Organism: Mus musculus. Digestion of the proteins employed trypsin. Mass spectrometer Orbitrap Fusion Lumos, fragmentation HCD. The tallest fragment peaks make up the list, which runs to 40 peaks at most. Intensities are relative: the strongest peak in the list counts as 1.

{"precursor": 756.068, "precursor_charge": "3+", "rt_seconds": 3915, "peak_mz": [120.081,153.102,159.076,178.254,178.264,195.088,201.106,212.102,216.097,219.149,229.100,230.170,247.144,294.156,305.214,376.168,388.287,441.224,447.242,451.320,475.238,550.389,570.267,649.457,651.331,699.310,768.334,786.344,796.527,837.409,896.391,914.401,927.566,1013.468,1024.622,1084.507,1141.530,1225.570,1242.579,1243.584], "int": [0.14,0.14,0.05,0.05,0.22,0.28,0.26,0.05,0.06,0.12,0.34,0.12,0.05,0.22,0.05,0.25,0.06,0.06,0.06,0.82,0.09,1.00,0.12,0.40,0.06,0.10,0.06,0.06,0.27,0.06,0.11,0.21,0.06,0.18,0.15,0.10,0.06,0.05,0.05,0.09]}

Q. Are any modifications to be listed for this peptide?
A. Yes. The peptide carries the following: a TMTpro tag on K18.

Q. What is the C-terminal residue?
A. K (lysine).

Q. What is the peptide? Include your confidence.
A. GHVFEESQVAGTPMFVVK(tmtpro)
Probability: 0.99

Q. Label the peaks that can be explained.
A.
120.08	immonium F
159.08	internal GT
195.09	b2
201.11	internal PM-28
216.10	internal SQ
219.15	internal VF-28
229.10	internal PM
247.14	internal VF
294.16	b3
305.21	intact tag
376.17	internal PMF
441.22	b4
451.32	y1
475.24	internal PMFV
550.39	y2
570.27	b5
649.46	y3
699.31	b6
768.33	b7-18
786.34	b7
796.53	y4
896.39	b8-18
914.40	b8
927.57	y5
1013.47	b9
1024.62	y6
1084.51	b10
1141.53	b11
1242.58	b12